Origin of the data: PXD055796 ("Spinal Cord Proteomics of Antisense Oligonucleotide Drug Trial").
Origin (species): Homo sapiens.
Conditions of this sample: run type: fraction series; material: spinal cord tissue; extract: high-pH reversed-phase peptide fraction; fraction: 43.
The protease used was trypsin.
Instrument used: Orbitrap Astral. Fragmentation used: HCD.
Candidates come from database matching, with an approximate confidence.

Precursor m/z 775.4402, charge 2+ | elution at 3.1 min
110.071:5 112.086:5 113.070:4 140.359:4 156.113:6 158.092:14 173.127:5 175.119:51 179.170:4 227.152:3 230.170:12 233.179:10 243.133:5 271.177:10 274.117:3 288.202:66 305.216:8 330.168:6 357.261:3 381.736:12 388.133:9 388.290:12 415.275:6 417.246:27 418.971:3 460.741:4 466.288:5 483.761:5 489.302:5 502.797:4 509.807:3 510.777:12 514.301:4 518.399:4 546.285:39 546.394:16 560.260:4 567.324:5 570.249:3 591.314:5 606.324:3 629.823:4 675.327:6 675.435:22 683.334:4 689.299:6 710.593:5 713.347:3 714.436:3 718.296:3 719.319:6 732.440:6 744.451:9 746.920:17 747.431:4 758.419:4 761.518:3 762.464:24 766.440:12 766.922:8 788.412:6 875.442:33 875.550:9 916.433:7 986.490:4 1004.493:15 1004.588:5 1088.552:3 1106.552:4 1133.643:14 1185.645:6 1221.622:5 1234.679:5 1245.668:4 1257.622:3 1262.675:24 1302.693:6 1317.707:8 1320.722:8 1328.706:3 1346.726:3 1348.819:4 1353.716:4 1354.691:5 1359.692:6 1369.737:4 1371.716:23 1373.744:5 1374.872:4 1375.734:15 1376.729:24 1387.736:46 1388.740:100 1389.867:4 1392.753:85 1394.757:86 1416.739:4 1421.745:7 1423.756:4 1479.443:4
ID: (+304.21)-KIESLEEEIR
Estimated confidence: 0.80
Could also be: K(+304.21)IESLEEEIR (prob. 0.15)
Too few site-determining ions to place the modification firmly.
Labelled peaks (top candidate): {"288.20": "y2", "175.12": "y1", "546.29": "y4", "875.44": "y7", "417.25": "y3", "1262.68": "b8", "762.46": "b4", "675.44": "b3", "546.39": "b2", "1004.49": "y8", "158.09": "y1-NH3", "1133.64": "b7", "766.44": "precursor-H2O^2", "271.18": "y2-NH3", "744.45": "b4-H2O", "875.55": "b5", "388.13": "int. EEE", "305.22": "cleaved tag", "766.92": "precursor-NH3^2", "788.41": "y6", "675.33": "y5", "1234.68": "a8", "1004.59": "b6", "112.09": "imm(R-NH3)", "567.32": "b7^2", "518.40": "a2", "502.80": "b6^2", "986.49": "y8-H2O", "1245.67": "b8-NH3"}